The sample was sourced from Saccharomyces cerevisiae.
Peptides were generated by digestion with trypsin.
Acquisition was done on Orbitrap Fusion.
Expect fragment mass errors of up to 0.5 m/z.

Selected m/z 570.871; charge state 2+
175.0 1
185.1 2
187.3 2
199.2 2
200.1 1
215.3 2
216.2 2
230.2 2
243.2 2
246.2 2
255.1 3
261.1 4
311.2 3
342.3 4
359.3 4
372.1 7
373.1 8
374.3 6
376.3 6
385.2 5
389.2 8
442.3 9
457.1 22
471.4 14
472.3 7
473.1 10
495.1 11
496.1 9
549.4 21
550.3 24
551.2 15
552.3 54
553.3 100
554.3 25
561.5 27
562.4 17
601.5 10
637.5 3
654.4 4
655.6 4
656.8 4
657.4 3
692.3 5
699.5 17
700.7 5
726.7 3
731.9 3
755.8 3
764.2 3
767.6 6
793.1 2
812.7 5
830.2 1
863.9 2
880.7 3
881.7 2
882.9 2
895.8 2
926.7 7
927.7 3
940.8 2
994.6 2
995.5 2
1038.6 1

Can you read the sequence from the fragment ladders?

The precursor has m/z 570.871 and charge 2+, which gives a neutral mass of 1139.727 Da.

y fragments, read from the C-terminus, starting with one water and one proton (19.018):
y2 261.1: +242.1 = tentatively E + L/I, or K/Q + N, order unknown
y3 374.3: +113.2 = L/I
y 699.5: +325.2 = an open gap
y 812.7: +113.2 = L/I
y 926.7: +114.0 = N
Subtracting the last y ion from MH+: 214.0 = tentatively D + V, or L/I + T, order unknown

Reading the b ions from the N-terminus, with a proton (1.007) as the start:
b2 215.3: +214.3 = tentatively D + V, or L/I + T, order unknown
b4 442.3: +227.0 = tentatively A + R, or K/Q + V, or L/I + N, order unknown
b6 654.4: +212.1 = tentatively D + P, or L/I + V, order unknown
b7 767.6: +113.2 = L/I
b8 880.7: +113.1 = L/I
b9 994.6: +113.9 = N
From the last b ion to the whole peptide (MH+ - H2O): 128.1 = K/Q

Putting the steps together: [214.3 Da]NL[212.1 Da]LLN(K/Q). This is not a full sequence. Read L as L or I.

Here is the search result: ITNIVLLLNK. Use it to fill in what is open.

214.3: IT, 214.132 by calculation
212.1: VL, 212.152 by calculation
Whole peptide: calculated 1139.728 Da, measured 1139.727.

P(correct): 99%
Interpreted peaks:
- 699.5: y6
- 442.3: b4
- 926.7: y8
- 767.6: b7
- 374.3: y3
- 812.7: y7
- 700.7: y6 isotope
- 654.4: b6
- 261.1: y2
- 927.7: y8 isotope
- 880.7: b8
- 637.5: b6-NH3
- 311.2: b3-H2O
- 215.3: b2
- 243.2: y2-H2O
- 881.7: b8 isotope
- 994.6: b9